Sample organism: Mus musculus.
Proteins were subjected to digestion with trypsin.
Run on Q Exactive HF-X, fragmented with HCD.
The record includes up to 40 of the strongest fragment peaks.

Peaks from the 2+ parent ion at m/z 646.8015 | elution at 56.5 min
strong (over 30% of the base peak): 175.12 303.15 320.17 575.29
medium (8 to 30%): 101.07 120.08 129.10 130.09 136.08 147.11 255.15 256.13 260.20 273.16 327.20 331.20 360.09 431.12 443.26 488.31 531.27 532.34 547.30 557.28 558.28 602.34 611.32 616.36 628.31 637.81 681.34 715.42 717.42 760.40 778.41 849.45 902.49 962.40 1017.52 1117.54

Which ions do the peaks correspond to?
{"y(1) +K": 147.11, "y(3) +PS": 331.20, "y(6) +VRE": 715.42, "y(10)++": 575.29, "b(3) +C[Pyro-carbamidomethyl]SE": 360.09, "b(4) +A": 431.12, "b(8)": 962.40, "y(1)-H2O": 129.10, "y(1)-NH3": 130.09, "imm. F": 120.08}

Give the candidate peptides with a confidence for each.
1. C[Pyro-carbamidomethyl]SEAFVREPSK [high, 85%]

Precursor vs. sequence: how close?
Since the calculated m/z is 646.8006, the error works out to +1.4 ppm.